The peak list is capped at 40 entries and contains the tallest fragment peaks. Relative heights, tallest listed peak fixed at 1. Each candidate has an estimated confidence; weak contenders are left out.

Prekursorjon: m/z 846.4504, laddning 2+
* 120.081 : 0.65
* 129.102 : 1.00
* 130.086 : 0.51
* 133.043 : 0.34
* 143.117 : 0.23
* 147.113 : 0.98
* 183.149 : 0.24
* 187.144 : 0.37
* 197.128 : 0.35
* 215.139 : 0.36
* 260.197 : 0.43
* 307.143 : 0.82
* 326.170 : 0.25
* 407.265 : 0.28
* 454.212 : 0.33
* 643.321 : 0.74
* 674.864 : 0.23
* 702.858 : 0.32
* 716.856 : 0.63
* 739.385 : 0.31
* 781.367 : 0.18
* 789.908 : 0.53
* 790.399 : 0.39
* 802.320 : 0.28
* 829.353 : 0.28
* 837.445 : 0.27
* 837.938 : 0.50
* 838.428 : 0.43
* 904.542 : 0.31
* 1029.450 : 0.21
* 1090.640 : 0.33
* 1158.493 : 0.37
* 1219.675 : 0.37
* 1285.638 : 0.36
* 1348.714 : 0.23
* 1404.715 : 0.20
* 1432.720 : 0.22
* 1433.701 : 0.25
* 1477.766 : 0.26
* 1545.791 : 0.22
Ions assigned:
y1 147.113
y2 260.197
y3 407.265
y7 904.542
y8 1090.640
y9 1219.675
y10 1348.714
y10^2 674.864
y11 1477.766
y11^2 739.385
y12^2 789.908
b2 215.139
b10 1285.638
b10^2 643.321
b11^2 716.856
b12 1545.791
y1-H2O 129.102
y1-NH3 130.086
b2-H2O 197.128
b3-H2O 326.170
a2 187.144
p-H2O^2 837.445
p-NH3^2 837.938
imm. F 120.081
Sequence: LTEEEK(+58.01)NRLNFLK
Probability correct: 0.75

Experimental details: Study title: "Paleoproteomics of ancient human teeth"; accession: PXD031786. The sample was prepared from Homo sapiens. Experimental condition: material: ancient tooth. Proteolytic enzyme: trypsin. The measurements were made on Orbitrap Exploris 480.